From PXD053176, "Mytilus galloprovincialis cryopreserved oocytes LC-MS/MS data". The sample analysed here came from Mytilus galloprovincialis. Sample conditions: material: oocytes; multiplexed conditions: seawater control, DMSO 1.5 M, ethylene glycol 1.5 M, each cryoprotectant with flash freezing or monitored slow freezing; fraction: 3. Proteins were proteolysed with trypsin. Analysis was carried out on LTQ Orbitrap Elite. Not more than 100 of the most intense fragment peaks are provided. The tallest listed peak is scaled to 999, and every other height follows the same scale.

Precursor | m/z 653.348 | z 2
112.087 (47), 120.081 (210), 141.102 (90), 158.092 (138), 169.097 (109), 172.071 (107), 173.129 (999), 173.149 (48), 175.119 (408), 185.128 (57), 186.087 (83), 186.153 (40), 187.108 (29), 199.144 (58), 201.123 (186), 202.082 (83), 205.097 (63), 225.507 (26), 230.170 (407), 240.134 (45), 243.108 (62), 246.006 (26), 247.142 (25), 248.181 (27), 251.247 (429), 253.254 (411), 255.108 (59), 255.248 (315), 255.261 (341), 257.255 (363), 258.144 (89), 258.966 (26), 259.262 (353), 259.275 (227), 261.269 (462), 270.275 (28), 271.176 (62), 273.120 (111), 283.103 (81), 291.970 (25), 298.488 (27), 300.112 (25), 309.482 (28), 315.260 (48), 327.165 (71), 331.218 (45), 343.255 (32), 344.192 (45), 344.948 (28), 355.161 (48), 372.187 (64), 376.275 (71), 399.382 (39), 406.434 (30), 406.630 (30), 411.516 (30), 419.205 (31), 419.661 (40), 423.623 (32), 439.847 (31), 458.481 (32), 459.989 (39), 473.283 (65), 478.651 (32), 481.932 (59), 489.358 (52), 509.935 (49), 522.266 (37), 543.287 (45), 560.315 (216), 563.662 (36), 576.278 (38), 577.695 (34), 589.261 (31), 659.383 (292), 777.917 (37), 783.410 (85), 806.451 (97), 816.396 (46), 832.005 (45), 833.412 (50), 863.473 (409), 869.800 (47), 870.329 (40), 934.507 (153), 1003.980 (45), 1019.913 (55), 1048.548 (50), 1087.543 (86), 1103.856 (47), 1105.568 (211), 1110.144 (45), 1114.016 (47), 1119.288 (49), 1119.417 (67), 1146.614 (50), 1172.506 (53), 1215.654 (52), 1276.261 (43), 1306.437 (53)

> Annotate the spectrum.
175.12 (y1 +R); 473.28 (y4 +NAI); 560.32 (y5 +S); 659.38 (y6 +V); 806.45 (y7 +F); 863.47 (y8 +G); 934.51 (y9 +A); 1048.55 (y10 +N); 1105.57 (y11 +G); 201.12 (b2 +SL); 258.14 (b3 +G); 372.19 (b4 +N); 833.41 (b9); 158.09 (y1-NH3); 271.18 (y2-NH3); 543.29 (y5-NH3); 240.13 (b3-H2O); 355.16 (b4-NH3); 816.40 (b9-NH3); 173.13 (a2); 344.19 (a4); 243.11 (int. GNA); 255.11 (int. SNA-H2O); 273.12 (int. SNA); 112.09 (imm R-NH3); 120.08 (imm F)

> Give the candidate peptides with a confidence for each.
* SLGNAGFVSNAIR	99%

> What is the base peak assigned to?
The peak at m/z 173.129 is the ion a2, which here means the first 2 residues (SL), charge 1+, minus CO.

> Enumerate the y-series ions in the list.
y1, y4, y5, y6, y7, y8, y9, y10 and y11.